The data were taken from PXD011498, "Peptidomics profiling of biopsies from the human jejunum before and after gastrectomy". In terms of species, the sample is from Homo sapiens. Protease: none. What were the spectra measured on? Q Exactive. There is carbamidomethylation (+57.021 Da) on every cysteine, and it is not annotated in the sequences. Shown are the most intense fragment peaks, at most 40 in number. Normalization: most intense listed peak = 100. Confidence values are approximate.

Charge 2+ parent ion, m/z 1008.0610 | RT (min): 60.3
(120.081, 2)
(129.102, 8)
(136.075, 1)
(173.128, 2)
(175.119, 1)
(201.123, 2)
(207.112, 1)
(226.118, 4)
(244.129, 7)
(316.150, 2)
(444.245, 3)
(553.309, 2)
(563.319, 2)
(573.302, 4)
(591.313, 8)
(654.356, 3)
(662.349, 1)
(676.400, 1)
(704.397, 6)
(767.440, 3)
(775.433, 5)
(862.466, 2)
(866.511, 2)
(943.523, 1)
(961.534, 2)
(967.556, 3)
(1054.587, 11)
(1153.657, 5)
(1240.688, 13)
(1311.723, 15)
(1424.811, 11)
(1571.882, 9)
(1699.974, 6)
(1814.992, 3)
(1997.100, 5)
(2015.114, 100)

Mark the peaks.
175.119 = y1; 553.309 = y4; 654.356 = y5; 767.440 = y6; 866.511 = y7; 967.556 = y8; 1054.587 = y9; 1153.657 = y10; 1240.688 = y11; 1311.723 = y12; 1424.811 = y13; 1571.882 = y14; 1699.974 = y15; 1814.992 = y16; 201.123 = b2; 316.150 = b3; 444.245 = b4; 591.313 = b5; 704.397 = b6; 775.433 = b7; 862.466 = b8; 961.534 = b9; 573.302 = b5-H2O; 943.523 = b9-H2O; 173.128 = a2; 563.319 = a5; 676.400 = a6; 2015.114 = p; 244.129 = internal-DK; 120.081 = immonium F; 136.075 = immonium Y

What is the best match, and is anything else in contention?
SLDKFLASVSTVLTSKYR
Conf.: 99%
Runners-up: none

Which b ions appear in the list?
b2, b3, b4, b5, b6, b7, b8 and b9.

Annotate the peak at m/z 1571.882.
The peak at m/z 1571.882 is assigned to y14, which represents the last 14 residues (FLASVSTVLTSKYR), charge 1+.